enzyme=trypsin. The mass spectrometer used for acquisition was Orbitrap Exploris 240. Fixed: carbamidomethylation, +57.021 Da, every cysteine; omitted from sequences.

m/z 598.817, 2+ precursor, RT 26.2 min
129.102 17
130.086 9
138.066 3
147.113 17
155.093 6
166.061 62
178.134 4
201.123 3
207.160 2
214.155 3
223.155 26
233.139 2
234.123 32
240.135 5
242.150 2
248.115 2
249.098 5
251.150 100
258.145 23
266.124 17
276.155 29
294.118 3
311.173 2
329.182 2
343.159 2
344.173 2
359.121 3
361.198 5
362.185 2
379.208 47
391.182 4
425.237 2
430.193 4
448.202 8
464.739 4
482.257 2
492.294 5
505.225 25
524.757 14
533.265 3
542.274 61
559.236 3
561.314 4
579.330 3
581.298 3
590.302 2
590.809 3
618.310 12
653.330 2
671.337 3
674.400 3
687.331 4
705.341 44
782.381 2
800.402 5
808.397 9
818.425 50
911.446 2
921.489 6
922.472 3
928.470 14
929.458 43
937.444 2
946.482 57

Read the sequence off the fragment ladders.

Since the precursor at m/z 598.817 has charge 2+, its neutral mass is 1195.619 Da.

y series, read from the C-terminus, beginning at water plus a proton (19.018):
y1 147.113: +128.095 = K
y2 276.155: +129.042 = E
y3 391.182: +115.027 = D
y4 448.202: +57.020 = G
y5 505.225: +57.023 = G
y6 618.310: +113.085 = L/I
y7 705.341: +87.031 = S
y8 818.425: +113.084 = L/I
y9 946.482: +128.057 = Q
Last y ion to whole peptide (MH+): 250.14 = tentatively H + L/I, order unknown

b series, reading in from the N-terminus, initial value a proton (1.007):
b2 251.150: +250.143 = tentatively H + L/I, order unknown
b3 379.208: +128.058 = Q
b4 492.294: +113.086 = L/I

The steps fix [gap 250.143]QLSLGGDEK, where a mass stands for residues that they leave open. Read L as L or I.

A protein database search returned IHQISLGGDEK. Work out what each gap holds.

250.143: IH, 250.143 by calculation
The peptide's calculated mass is 1195.620 Da.

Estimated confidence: almost certain, 99%
Fragment ions: 147.11 y1 +K; 276.16 y2 +E; 391.18 y3 +D; 448.20 y4 +G; 505.23 y5 +G; 618.31 y6 +L; 705.34 y7 +S; 818.43 y8 +I; 946.48 y9 +Q; 542.27 y10^2 +H; 251.15 b2 +IH; 379.21 b3 +Q; 492.29 b4 +I; 129.10 y1-H2O; 130.09 y1-NH3; 258.15 y2-H2O; 430.19 y4-H2O; 687.33 y7-H2O; 928.47 y9-H2O; 929.46 y9-NH3; 464.74 y9-H2O^2; 533.27 y10-H2O^2; 233.14 b2-H2O; 361.20 b3-H2O; 362.19 b3-NH3; 561.31 b5-H2O; 674.40 b6-H2O; 223.16 a2; 590.30 p-NH3^2; 201.12 internal IS; 214.16 internal QI-CO; 242.15 internal QI; 266.12 internal HQ; 311.17 internal QIS-H2O; 329.18 internal QIS; 343.16 internal LGGD; 359.12 internal GGDE; 590.81 p-NH3^2 iso1